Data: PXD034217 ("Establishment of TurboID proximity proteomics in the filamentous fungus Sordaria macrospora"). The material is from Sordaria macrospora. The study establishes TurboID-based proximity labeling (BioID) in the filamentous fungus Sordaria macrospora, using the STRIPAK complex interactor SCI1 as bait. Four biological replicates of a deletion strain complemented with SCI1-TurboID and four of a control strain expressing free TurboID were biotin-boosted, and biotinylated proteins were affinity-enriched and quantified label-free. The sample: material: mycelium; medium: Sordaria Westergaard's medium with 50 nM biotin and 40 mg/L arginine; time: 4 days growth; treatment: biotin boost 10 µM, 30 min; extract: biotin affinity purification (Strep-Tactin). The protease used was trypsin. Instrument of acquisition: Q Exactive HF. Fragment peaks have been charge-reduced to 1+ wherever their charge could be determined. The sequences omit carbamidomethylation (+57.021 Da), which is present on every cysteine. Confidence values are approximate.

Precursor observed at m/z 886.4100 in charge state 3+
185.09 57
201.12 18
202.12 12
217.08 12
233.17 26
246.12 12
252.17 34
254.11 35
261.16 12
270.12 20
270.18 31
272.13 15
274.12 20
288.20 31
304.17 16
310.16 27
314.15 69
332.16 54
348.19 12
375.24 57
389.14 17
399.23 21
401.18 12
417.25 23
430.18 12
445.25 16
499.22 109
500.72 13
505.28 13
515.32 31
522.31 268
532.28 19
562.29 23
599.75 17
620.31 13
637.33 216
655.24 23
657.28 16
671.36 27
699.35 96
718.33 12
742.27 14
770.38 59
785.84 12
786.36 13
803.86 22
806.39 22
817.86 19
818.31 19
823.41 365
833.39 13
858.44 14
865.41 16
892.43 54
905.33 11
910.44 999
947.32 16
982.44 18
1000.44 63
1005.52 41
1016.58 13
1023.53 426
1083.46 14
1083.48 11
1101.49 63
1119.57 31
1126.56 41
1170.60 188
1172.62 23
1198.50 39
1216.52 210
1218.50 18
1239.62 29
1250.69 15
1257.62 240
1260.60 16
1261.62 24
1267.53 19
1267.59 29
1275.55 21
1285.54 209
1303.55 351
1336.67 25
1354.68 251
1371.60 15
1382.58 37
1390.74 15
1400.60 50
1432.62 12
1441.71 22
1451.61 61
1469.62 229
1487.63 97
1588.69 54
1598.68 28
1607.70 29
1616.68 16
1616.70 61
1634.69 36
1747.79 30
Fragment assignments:
* 185.09 = SP internal
* 201.12 = LS internal
* 217.08 = DT internal
* 233.17 = FL-CO internal
* 246.12 = SW-CO internal
* 252.17 = b2-H2O
* 254.11 = SPS-H2O internal
* 261.16 = FL internal
* 270.18 = b2
* 272.13 = SPS internal
* 274.12 = SW internal
* 288.20 = y2
* 314.15 = PSF-H2O internal
* 332.16 = PSF internal
* 348.19 = SFL internal
* 375.24 = y3
* 389.14 = SWD internal
* 399.23 = b3
* 445.25 = PSFL internal
* 500.72 = b8 2+
* 505.28 = y4-NH3
* 522.31 = y4
* 532.28 = PSFLS internal
* 562.29 = b4
* 599.75 = b10-H2O 2+
* 620.31 = y5-NH3
* 637.33 = y5
* 699.35 = b5
* 770.38 = b6
* 806.39 = y6-NH3
* 817.86 = b14 2+
* 823.41 = y6
* 892.43 = y7-H2O
* 910.44 = y7
* 982.44 = b8-H2O
* 1000.44 = b8
* 1005.52 = y8-H2O
* 1023.53 = y8
* 1083.48 = b9-H2O
* 1101.49 = b9
* 1170.60 = y9
* 1198.50 = b10-H2O
* 1216.52 = b10
* 1239.62 = y10-H2O
* 1257.62 = y10
* 1275.55 = a11
* 1285.54 = b11-H2O
* 1303.55 = b11
* 1336.67 = y11-H2O
* 1354.68 = y11
* 1382.58 = b12-H2O
* 1400.60 = b12
* 1441.71 = y12
* 1469.62 = b13-H2O
* 1487.63 = b13
* 1616.68 = b14-H2O
* 1634.69 = b14
* 1747.79 = b15
Candidate peptides:
#1 [+27.9949]-KIEYHADDTDSPSFLSWDFSLR (prob. 85%)
#2 something else (prob. 15%)
Calculated mass: 2656.2082 Da
Precursor error: +0.0 ppm
Backbone bonds with an ion: 18 of 21